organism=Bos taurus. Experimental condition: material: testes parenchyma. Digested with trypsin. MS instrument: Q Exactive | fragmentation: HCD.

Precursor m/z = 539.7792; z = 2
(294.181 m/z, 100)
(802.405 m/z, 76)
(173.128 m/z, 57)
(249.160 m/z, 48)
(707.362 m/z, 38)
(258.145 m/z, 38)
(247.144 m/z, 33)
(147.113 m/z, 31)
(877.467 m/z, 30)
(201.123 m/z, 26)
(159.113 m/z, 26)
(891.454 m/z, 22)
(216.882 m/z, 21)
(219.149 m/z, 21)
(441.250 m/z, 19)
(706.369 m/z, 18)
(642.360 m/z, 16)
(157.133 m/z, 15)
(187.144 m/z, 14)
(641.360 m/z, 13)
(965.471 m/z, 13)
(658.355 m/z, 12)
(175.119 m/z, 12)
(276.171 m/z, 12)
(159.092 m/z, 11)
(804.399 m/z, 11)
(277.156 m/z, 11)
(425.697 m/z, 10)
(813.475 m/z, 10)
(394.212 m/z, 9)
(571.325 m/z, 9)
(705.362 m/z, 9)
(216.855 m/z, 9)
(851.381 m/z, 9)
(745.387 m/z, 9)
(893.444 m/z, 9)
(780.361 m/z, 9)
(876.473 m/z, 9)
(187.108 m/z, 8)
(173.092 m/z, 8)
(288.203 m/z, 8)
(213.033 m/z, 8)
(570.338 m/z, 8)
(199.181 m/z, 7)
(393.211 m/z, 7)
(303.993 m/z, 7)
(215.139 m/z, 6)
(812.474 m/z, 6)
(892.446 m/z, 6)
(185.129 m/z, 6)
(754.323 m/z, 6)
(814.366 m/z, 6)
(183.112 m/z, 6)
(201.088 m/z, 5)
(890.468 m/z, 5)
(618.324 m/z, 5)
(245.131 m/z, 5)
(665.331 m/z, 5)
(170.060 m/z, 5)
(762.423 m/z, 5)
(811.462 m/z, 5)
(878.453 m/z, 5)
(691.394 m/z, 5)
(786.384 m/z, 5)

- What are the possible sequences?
  LYGSSGPELR
Estimated probability: 0.99

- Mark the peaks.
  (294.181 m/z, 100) [?]
(802.405 m/z, 76) [y(8)]
(173.128 m/z, 57) [?]
(249.160 m/z, 48) [a(2)]
(707.362 m/z, 38) [?]
(258.145 m/z, 38) [?]
(247.144 m/z, 33) [?]
(147.113 m/z, 31) [?]
(877.467 m/z, 30) [?]
(201.123 m/z, 26) [?]
(159.113 m/z, 26) [?]
(891.454 m/z, 22) [?]
(216.882 m/z, 21) [?]
(219.149 m/z, 21) [?]
(441.250 m/z, 19) [?]
(706.369 m/z, 18) [?]
(642.360 m/z, 16) [?]
(157.133 m/z, 15) [?]
(187.144 m/z, 14) [?]
(641.360 m/z, 13) [?]
(965.471 m/z, 13) [y(9)]
(658.355 m/z, 12) [y(6)]
(175.119 m/z, 12) [y(1)]
(276.171 m/z, 12) [?]
(159.092 m/z, 11) [?]
(804.399 m/z, 11) [?]
(277.156 m/z, 11) [b(2)]
(425.697 m/z, 10) [?]
(813.475 m/z, 10) [?]
(394.212 m/z, 9) [?]
(571.325 m/z, 9) [y(5)]
(705.362 m/z, 9) [?]
(216.855 m/z, 9) [?]
(851.381 m/z, 9) [?]
(745.387 m/z, 9) [y(7)]
(893.444 m/z, 9) [?]
(780.361 m/z, 9) [?]
(876.473 m/z, 9) [?]
(187.108 m/z, 8) [?]
(173.092 m/z, 8) [?]
(288.203 m/z, 8) [y(2)]
(213.033 m/z, 8) [?]
(570.338 m/z, 8) [?]
(199.181 m/z, 7) [?]
(393.211 m/z, 7) [?]
(303.993 m/z, 7) [?]
(215.139 m/z, 6) [?]
(812.474 m/z, 6) [?]
(892.446 m/z, 6) [?]
(185.129 m/z, 6) [?]
(754.323 m/z, 6) [?]
(814.366 m/z, 6) [?]
(183.112 m/z, 6) [?]
(201.088 m/z, 5) [?]
(890.468 m/z, 5) [?]
(618.324 m/z, 5) [?]
(245.131 m/z, 5) [?]
(665.331 m/z, 5) [?]
(170.060 m/z, 5) [?]
(762.423 m/z, 5) [?]
(811.462 m/z, 5) [?]
(878.453 m/z, 5) [?]
(691.394 m/z, 5) [?]
(786.384 m/z, 5) [?]

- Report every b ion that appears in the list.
  b2.

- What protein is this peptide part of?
  Formin homology 2 domain containing 1 (FHOD1, G3MYQ1), residues 127 to 136.